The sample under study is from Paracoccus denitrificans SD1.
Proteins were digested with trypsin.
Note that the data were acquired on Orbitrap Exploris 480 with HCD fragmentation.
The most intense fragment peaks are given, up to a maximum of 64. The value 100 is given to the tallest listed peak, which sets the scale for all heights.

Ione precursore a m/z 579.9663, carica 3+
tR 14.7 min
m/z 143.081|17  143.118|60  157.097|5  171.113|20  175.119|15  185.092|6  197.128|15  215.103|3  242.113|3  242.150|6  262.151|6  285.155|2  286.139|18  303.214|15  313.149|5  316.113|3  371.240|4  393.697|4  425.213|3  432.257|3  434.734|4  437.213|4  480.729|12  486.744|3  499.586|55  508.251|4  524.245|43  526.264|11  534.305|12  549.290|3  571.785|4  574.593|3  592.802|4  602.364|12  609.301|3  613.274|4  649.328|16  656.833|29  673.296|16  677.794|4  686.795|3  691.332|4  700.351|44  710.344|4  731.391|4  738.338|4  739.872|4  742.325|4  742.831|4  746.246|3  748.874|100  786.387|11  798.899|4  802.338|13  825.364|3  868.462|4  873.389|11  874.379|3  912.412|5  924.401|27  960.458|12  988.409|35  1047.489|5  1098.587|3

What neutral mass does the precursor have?
Mass (neutral) 1736.877 Da, computed as (m/z − 1.00728) × 3.

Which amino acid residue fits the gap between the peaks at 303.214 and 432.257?
The spacing comes out at 129.043. That corresponds to glutamate (E), residue mass 129.043.

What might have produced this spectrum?
AAVPSGASTGAHEAVEKR - very strong, 99%

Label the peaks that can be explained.
y1 (175.12), y2 (303.21), y3 (432.26), y5 (602.36), y7 (868.46), y7++ (434.73), y10++ (549.29), y11++ (592.80), y13++ (656.83), y14++ (700.35), y15++ (748.87), y15+++ (499.59), b2 (143.08), b3 (242.15), y14-H2O++ (691.33), y15-H2O++ (739.87), int PSG (242.11), int PSGA (313.15), int HEAV (437.21)
Probably co-isolated: AVDAEM(ox)TYSR (2+, m/z 579.76): b2 (171.11), y2 (262.15), b3 (286.14), y3 (425.21), y4 (526.26), y5 (673.30), y6 (802.34), y8 (988.41)